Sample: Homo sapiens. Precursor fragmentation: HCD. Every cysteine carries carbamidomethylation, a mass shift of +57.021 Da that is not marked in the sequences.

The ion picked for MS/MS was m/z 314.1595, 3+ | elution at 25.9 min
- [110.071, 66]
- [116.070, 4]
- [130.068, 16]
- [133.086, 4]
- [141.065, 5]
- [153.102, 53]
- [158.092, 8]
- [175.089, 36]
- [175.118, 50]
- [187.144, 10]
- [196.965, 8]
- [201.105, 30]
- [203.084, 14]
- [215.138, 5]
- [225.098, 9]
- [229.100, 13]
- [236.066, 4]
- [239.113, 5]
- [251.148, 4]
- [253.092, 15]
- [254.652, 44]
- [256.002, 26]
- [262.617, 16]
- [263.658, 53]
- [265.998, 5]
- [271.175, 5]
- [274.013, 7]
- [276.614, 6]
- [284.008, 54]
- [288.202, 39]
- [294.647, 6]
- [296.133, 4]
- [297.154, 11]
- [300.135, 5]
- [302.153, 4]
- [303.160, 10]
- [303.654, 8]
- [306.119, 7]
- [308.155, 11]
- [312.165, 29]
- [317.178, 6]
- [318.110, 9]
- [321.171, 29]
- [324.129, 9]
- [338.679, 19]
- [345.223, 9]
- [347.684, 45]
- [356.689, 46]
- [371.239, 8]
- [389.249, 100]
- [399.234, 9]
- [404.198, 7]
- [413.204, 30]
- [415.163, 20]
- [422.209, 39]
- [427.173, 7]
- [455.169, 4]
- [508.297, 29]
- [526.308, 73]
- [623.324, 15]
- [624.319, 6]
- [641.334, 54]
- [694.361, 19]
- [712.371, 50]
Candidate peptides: {"PMADHTLR": "confident"}
Theoretical neutral mass: 939.4596 Da | Precursor error: -3.1 ppm | Intensity explained: 76% | Protein: tRNA (guanine-N(7)-)-methyltransferase (METTL1, Q9UBP6) | Residues: 29-36
Annotation:
m/z 175.12: y(1)
m/z 288.20: y(2)
m/z 389.25: y(3)
m/z 526.31: y(4)
m/z 263.66: y(4)²⁺
m/z 641.33: y(5)
m/z 321.17: y(5)²⁺
m/z 712.37: y(6)
m/z 356.69: y(6)²⁺
m/z 422.21: y(7)²⁺
m/z 229.10: b(2)
m/z 300.14: b(3)
m/z 415.16: b(4)
m/z 276.61: b(5)²⁺
m/z 158.09: y(1)-NH3
m/z 271.18: y(2)-NH3
m/z 371.24: y(3)-H2O
m/z 508.30: y(4)-H2O
m/z 254.65: y(4)-H2O²⁺
m/z 623.32: y(5)-H2O
m/z 312.17: y(5)-H2O²⁺
m/z 694.36: y(6)-H2O
m/z 347.68: y(6)-H2O²⁺
m/z 413.20: y(7)-H2O²⁺
m/z 201.11: a(2)
m/z 308.16: precursor-H2O³⁺
m/z 175.09: int(MA-CO)
m/z 187.14: int(TL-CO)
m/z 203.08: int(MA)
m/z 215.14: int(TL)
m/z 225.10: int(DH-CO)
m/z 239.11: int(HT)
m/z 253.09: int(DH)
m/z 318.11: int(MAD)
m/z 324.13: int(ADH)
m/z 455.17: int(MADH)
m/z 110.07: H immonium